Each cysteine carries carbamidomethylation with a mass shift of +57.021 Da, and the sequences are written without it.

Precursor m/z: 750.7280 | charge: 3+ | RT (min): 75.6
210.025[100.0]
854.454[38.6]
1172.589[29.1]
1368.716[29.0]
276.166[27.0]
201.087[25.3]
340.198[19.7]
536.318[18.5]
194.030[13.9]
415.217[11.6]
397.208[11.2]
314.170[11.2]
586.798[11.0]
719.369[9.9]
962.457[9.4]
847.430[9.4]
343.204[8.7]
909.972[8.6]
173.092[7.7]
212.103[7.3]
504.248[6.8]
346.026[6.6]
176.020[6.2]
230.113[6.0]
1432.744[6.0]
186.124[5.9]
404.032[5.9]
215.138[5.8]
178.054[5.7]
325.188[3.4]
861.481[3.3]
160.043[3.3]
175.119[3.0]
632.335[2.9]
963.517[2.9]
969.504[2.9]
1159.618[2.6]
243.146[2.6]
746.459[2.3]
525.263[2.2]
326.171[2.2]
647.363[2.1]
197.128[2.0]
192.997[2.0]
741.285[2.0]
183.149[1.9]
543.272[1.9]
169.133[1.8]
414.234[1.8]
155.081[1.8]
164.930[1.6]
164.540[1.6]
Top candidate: AELTQPGGKPVPLDQSQIDTR [0.99]
Chemical formula: C96H160N28O34 | Calculated mass: 2249.1652 Da | Precursor mass error: -1.3 ppm | Backbone bonds with an ion: 12 of 20 | Source protein: Cysteine protease (PA2044, Q9I271) | Observed mass: 2249.162 Da | Order taken from the database: A1-E2, P6-K9, P10-V11, P12-L13, Q17-D19
Marked peaks: int(PG) = 155.08, int(PV-CO) = 169.13, a2 = 173.09, y1 = 175.12, int(GK) = 186.12, int(PV) = 197.13, b2 = 201.09, int(PGG) = 212.10, int(LT) = 215.14, int(TQ) = 230.11, int(GGK) = 243.15, y2 = 276.17, b3 = 314.17, int(PLD) = 326.17, int(PGGK) = 340.20, b4-H2O = 397.21, b4 = 415.22, b5-H2O = 525.26, int(PGGKPV) = 536.32, b5 = 543.27, y10²⁺ = 586.80, y5 = 632.34, y6 = 719.37, y7 = 847.43, y16²⁺ = 854.45, y17-NH3²⁺ = 909.97, y8 = 962.46, y10 = 1172.59, y12 = 1368.72

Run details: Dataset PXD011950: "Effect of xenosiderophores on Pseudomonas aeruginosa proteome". The specimen is from Pseudomonas aeruginosa PAO1. Sample conditions: strain: PAO1; material: cell lysate; medium: iron-starvation medium. Proteolysis: trypsin. Measured on Q Exactive.